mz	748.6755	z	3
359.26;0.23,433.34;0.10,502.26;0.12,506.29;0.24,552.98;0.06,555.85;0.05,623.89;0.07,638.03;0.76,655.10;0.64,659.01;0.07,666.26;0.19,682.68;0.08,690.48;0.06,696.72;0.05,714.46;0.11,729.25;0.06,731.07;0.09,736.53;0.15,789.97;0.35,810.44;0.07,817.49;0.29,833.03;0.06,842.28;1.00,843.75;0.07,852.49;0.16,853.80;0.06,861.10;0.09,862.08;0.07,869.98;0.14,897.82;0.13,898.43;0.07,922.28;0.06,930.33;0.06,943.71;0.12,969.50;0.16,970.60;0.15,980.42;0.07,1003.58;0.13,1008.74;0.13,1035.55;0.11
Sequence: [+229.1629]-GDSQSIWTC[+57.0215]QWC[+57.0215]FPSR
Reliability: confident
Molecular formula: C95[13C]4H143N26[15N]O29S2
Precursor error: -2.0 ppm
Share of listed intensity explained: 35%
Bond coverage: 9 of 15
Protein: Uncharacterized protein (PAPYR_10294, A0ABQ8UDI0)
Protein positions: 14-29
Neutral mass: 2243.005 Da
Fragment assignments: 789.97 [b11^2] | 817.49 [b6] | 506.29 [y4] | 359.26 [y3] | 666.26 [y5] | 852.49 [y6] | 1003.58 [b7] | 502.26 [b7^2] | 943.71 [b13^2] | 714.46 [y10^2] | 1035.55 [b15^2] | 861.10 [b12-H2O^2] | 980.42 [y7] | 623.89 [b9-H2O^2] | 552.98 [b8^2]

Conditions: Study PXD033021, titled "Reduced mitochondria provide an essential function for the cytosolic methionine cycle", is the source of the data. The sample derives from Paratrimastix pyriformis. Sample details: material: cells; tmt channels: differential centrifugation subcellular fractions (LOPIT). Cleavage enzyme: trypsin. Acquired on Orbitrap Fusion with CID. Expect fragment mass errors of up to 0.5 m/z.